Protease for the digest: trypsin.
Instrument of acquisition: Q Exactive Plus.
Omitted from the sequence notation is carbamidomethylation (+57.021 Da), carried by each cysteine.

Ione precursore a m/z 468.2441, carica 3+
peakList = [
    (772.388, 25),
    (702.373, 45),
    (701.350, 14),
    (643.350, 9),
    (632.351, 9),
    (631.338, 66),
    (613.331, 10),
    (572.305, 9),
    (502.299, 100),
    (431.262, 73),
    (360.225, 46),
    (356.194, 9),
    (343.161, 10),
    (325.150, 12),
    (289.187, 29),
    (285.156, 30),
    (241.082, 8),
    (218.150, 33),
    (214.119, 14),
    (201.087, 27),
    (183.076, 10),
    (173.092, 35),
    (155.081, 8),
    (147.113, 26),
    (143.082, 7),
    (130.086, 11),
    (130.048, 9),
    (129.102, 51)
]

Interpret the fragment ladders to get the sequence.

The precursor has m/z 468.2441 and charge 3+, which gives a neutral mass of 1401.710 Da.

Beginning at water plus a proton (19.018), read the y ions from the C-terminus:
y1 147.113: +128.095 = K
y2 218.150: +71.037 = A
y3 289.187: +71.037 = A
y4 360.225: +71.038 = A
y5 431.262: +71.037 = A
y6 502.299: +71.037 = A
y7 631.338: +129.039 = E
y8 702.373: +71.035 = A
Remainder from the last y ion to MH+: 700.34 = a gap, left open

Take a proton (1.007) as the start and read the b series from the N-terminus:
b 572.305: +571.298 = a gap, left open
b 701.350: +129.045 = E
b 772.388: +71.038 = A

So far the sequence reads <571.298>EAEAAAAAK, with masses in place of the unread parts.

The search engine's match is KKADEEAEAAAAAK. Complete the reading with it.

KKADE weighs 571.297, for the gap of 571.298.
Total: 1401.710 Da calculated, 1401.710 Da from the precursor.

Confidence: 99%
Peaks accounted for:
147.113,y(1)
218.150,y(2)
289.187,y(3)
360.225,y(4)
431.262,y(5)
502.299,y(6)
631.338,y(7)
702.373,y(8)
129.102,b(2)++
572.305,b(5)
701.350,b(6)
772.388,b(7)
130.086,y(1)-NH3
613.331,y(7)-H2O
143.082,internal-AA
173.092,internal-EA-CO
183.076,internal-EA-H2O
201.087,internal-EA
214.119,internal-AAA
285.156,internal-AAAA
343.161,internal-AEAA